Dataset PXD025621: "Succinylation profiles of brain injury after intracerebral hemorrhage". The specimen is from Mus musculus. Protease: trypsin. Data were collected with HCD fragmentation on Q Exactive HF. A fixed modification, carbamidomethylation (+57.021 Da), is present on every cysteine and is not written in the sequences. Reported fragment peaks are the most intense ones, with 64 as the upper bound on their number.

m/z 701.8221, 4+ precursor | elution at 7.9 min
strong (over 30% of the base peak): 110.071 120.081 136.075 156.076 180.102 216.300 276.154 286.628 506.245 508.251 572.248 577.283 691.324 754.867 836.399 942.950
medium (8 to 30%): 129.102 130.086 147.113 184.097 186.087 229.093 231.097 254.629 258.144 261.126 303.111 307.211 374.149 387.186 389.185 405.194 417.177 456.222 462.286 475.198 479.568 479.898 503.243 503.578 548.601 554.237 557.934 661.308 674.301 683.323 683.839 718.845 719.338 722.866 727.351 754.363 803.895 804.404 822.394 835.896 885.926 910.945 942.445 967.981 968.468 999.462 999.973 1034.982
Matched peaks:
120.081: immonium F
572.248: y5
110.071: immonium H
286.628: y5^2+
156.076: y1
508.251: y5-64
683.839: b11^2+
718.845: b12-17^2+
417.177: PTAM[+15.9949] internal
374.149: y3
462.286: b4
475.198: y4
554.237: y5-18
303.111: y2
254.629: y5-64^2+
229.093: y4-18^2+
727.351: b12^2+
307.211: b3-18
Proposed peptide: KPVHPNDHVNK[+100.0160]SQSSNDTFPTAM[+15.9949]H (tentative, 40%)